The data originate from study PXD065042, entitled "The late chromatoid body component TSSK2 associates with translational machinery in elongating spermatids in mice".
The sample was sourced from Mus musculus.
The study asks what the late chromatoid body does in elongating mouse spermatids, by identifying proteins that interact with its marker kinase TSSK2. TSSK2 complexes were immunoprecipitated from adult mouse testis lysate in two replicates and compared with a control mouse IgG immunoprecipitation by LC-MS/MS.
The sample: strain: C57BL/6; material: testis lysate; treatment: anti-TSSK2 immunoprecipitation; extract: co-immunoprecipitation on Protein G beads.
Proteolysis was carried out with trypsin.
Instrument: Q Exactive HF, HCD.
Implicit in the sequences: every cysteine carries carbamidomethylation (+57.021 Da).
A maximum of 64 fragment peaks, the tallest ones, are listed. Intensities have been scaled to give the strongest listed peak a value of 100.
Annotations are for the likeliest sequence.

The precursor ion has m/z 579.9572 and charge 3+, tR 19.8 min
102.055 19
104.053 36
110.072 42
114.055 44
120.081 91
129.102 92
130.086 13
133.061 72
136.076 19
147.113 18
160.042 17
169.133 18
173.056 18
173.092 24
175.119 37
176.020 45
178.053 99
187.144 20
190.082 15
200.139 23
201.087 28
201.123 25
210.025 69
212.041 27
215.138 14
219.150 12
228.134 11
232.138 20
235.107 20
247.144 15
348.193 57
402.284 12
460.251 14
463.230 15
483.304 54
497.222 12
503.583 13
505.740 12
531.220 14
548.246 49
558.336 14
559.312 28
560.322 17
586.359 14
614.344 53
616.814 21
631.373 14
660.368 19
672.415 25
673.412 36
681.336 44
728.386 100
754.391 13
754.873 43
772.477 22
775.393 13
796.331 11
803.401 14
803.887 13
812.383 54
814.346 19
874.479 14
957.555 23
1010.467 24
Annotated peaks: 133.061 -> y1; 190.082 -> y2; 548.246 -> y6; 814.346 -> y8; 1010.467 -> y10; 505.740 -> y10^2+; 483.304 -> b5; 614.344 -> b6; 728.386 -> b7; 803.401 -> b16^2+; 173.056 -> y2-17; 531.220 -> y6-17; 796.331 -> y8-18; 497.222 -> y10-17^2+; 120.081 -> b2-17^2+; 228.134 -> int(GVA); 463.230 -> int(PVEH); 102.055 -> imm. E; 104.053 -> imm. M; 110.072 -> imm. H
Likeliest peptide: VRGVAMNPVEHPFGGGN
Posterior probability: 90%
Other candidates: none
Modified residues: none
Monoisotopic mass: 1736.8417 Da
Mass error: +4.7 ppm
Share of listed intensity explained: 36%
Bonds covered: 7 of 16
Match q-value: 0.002
Source protein: Large ribosomal subunit protein uL2 (Rpl8, P62918)
Protein positions: 199-215
Measured neutral mass: 1736.850 Da
Peptide ends: one end was not made by the enzyme
Order not shown by the fragments: V1-A5, P8-V9, E10-H11, P12-G15